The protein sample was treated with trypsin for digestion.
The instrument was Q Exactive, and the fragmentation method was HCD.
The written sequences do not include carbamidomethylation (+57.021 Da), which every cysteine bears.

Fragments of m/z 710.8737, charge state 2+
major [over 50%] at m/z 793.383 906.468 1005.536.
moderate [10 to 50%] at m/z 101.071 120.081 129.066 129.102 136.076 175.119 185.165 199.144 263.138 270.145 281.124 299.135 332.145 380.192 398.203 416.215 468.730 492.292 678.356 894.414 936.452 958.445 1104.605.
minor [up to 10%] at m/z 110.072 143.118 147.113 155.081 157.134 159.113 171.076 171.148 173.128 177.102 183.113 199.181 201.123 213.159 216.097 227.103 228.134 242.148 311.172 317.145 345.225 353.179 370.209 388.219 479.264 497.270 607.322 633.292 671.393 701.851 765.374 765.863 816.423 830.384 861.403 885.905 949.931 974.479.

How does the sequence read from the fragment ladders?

In neutral form, the 2+ precursor at m/z 710.8737 has a mass of 1419.733 Da.

y series from the C-terminal end, starting value H2O + H+ (19.018):
y1 175.119: +156.101 = R
y3 345.225: +170.106 = tentatively A + V, or G + L/I, order unknown
y4 492.292: +147.067 = F
y5 607.322: +115.030 = D
y6 678.356: +71.034 = A
y7 793.383: +115.027 = D
y8 906.468: +113.085 = L/I
y9 1005.536: +99.068 = V
y10 1104.605: +99.069 = V
Last y -> MH+ (whole peptide): 316.14 = tentatively C(+57.02) + R, order unknown

b series read N-terminus first; origin at a proton (1.007):
b? 129.066: +128.059 = tentatively Q, or A + G, order unknown
b? 216.097: +87.031 = S
b? 317.145: +101.048 = T
b? 416.215: +99.070 = V

Result: [128.059]STVVLDADF[170.106]R, incomplete where a mass is shown. Each L may be isoleucine.

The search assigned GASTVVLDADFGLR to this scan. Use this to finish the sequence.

GA weighs 128.059, for the gap of 128.059.
GL weighs 170.106, for the gap of 170.106.
Whole peptide: calculated 1419.736 Da, measured 1419.733.

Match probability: 99%
Peak labels: a2 (101.07), F immonium (120.08), b2 (129.07), int VV-28 (171.15), int TV-28 (173.13), y1 (175.12), int TV-18 (183.11), int VL-28 (185.17), int VV (199.14), int TV (201.12), int VL (213.16), b3 (216.10), b4-18 (299.14), b4 (317.15), y3 (345.23), a5 (388.22), b5-18 (398.20), b5 (416.22), y4 (492.29), b6-18 (497.27), y5 (607.32), y6 (678.36), y7 (793.38), y8 (906.47), y9 (1005.54), y10 (1104.61)